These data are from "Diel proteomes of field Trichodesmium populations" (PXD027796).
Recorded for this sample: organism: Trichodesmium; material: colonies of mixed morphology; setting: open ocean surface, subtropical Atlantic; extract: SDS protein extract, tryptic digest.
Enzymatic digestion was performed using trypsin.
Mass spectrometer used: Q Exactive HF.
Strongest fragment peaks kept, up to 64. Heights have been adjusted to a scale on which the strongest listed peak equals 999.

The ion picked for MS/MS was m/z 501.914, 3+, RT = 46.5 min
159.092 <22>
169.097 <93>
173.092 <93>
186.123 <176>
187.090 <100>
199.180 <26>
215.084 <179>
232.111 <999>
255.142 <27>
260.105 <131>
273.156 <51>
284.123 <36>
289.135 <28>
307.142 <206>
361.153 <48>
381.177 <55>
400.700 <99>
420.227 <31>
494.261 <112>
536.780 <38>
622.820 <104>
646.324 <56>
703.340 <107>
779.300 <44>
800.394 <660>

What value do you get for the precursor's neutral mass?
1502.720 Da, where the mass equals 3 times (m/z − 1.00728).

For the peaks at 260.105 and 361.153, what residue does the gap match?
Gap of 101.048 observed, consistent with residue mass 101.048 for threonine (T).

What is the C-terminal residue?
It is lysine (K).

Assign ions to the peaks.
307.142 (y2 +C(+57.02)K), 420.227 (y3 +I), 646.324 (y5 +PE), 703.340 (y6 +G), 800.394 (y7 +P), 400.700 (y7²⁺), 536.780 (y10²⁺ +SGK), 622.820 (y12²⁺ +TA), 260.105 (b2 +C(+57.02)V), 361.153 (b3 +T), 232.111 (a2), 173.092 (internal TA), 186.123 (internal GK), 255.142 (internal SGK-H2O), 273.156 (internal SGK), 284.123 (internal GPE), 381.177 (internal PGPE), 494.261 (internal PGPEI)

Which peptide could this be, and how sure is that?
C(+57.02)VTASGKPGPEIC(+57.02)K
Confidence in the match: secure

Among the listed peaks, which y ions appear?
y2, y3, y5, y6, y7, y10 and y12.

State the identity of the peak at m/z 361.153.
The peak at m/z 361.153 is the ion b3, which here means the first 3 residues (CVT), charge 1+.